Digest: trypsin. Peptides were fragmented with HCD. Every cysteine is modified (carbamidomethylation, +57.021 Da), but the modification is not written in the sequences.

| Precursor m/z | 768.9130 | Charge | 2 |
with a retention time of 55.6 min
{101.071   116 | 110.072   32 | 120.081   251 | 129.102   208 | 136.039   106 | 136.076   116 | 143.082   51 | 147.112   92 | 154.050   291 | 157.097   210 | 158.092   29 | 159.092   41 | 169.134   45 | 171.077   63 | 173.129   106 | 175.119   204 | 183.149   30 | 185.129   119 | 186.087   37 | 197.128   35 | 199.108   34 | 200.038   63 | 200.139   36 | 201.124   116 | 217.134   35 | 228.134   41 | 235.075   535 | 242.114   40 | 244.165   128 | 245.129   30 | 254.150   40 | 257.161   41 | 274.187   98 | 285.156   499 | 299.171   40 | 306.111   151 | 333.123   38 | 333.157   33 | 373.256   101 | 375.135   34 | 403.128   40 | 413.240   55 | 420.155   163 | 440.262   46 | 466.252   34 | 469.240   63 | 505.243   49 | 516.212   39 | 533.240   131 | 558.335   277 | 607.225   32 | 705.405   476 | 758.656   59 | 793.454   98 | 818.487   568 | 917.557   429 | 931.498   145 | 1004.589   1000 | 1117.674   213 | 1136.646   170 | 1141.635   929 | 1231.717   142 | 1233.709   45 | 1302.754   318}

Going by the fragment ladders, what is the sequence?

Charge 2+ and m/z 768.9130 put the neutral mass of the precursor at 1535.811 Da.

y ladder (C-terminus first), start = water + proton (19.018):
y1 175.119: +156.101 = R
y2 274.187: +99.068 = V
y3 373.256: +99.069 = V
y5 558.335: +185.079 = a gap consistent with A + N, or G + Q
y6 705.405: +147.070 = F
y7 818.487: +113.082 = L/I
y8 917.557: +99.070 = V
y9 1004.589: +87.032 = S
y10 1117.674: +113.085 = L/I
y11 1231.717: +114.043 = N
y12 1302.754: +71.037 = A
MH+ minus the last y ion: 234.06 = a gap consistent with M(+15.99) + S

b series, N-terminal residue first, counted from a proton (1.007):
b2 235.075: +234.068 = a gap consistent with M(+15.99) + S
b3 306.111: +71.036 = A
b4 420.155: +114.044 = N
b5 533.240: +113.085 = L/I

The steps fix (234.068 Da)ANLSVLF(185.079 Da)VVR, where a mass stands for residues that they leave open. Any L could be I.

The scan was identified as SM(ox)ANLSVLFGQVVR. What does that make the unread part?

Gap 234.068 -> SM(ox) (234.067)
Gap 185.079 -> GQ (185.080)
Whole peptide: calculated 1535.813 Da, measured 1535.811.

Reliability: 99%
Assignments:
- 101.071: imm Q
- 120.081: imm F
- 158.092: y1-NH3
- 171.077: b2-CH4SO
- 173.129: int(LS-CO)
- 175.119: y1
- 186.087: int(AN)
- 200.139: int(NL-CO)
- 201.124: int(LS)
- 228.134: int(NL)
- 235.075: b2
- 242.114: b3-CH4SO
- 257.161: y2-NH3
- 274.187: y2
- 285.156: int(GQV)
- 299.171: int(ANL)
- 306.111: b3
- 333.123: int(M(ox)AN)
- 333.157: int(FGQ)
- 373.256: y3
- 403.128: b4-NH3
- 420.155: b4
- 469.240: b5-CH4SO
- 505.243: a5
- 516.212: b5-NH3
- 533.240: b5
- 558.335: y5
- 705.405: y6
- 818.487: y7
- 917.557: y8
- 1004.589: y9
- 1117.674: y10
- 1231.717: y11
- 1302.754: y12